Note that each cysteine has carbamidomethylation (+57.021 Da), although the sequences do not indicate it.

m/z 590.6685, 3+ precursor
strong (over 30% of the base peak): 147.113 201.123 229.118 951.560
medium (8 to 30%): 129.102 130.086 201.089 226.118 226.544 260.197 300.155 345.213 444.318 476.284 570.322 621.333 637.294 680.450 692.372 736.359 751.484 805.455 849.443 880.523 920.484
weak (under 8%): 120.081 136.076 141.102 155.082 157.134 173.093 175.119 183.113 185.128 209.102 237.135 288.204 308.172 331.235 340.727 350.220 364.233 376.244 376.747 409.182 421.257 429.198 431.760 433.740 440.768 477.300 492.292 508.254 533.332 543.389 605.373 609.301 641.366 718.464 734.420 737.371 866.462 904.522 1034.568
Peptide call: ILHLLGAEGPQAPQPTK
Confidence in the match: 0.99
Alternatives: none
Chemical formula: C80H132N22O23 | Theoretical neutral mass: 1768.9836 Da | Share of listed intensity explained: 20% | Order taken from the database: I1-H3, L4-A7, E8-G9, P10-Q11, P15-T16
Peak assignments: 129.102 y1-H2O, 130.086 y1-NH3, 147.113 y1, 237.135 y4++, 345.213 y3, 364.233 b3, 433.740 y8++, 492.292 b10-H2O++, 570.322 y5, 641.366 y6, 718.464 b7, 849.443 y8-NH3, 866.462 y8, 904.522 b9
Another precursor seems to contribute: DLAEAHVLAIK, charge 2, m/z 590.34; its peaks: 229.118 b2, 260.197 y2, 300.155 b3, 331.235 y3, 429.198 b4, 444.318 y4, 543.389 y5, 637.294 b6, 736.359 b7, 751.484 y7, 880.523 y8, 920.484 b9, 951.560 y9

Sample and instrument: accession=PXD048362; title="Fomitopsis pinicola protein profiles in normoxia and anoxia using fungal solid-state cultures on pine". This one is from Fomitopsis pinicola. Enzyme: trypsin. Instrument: Orbitrap Exploris 480.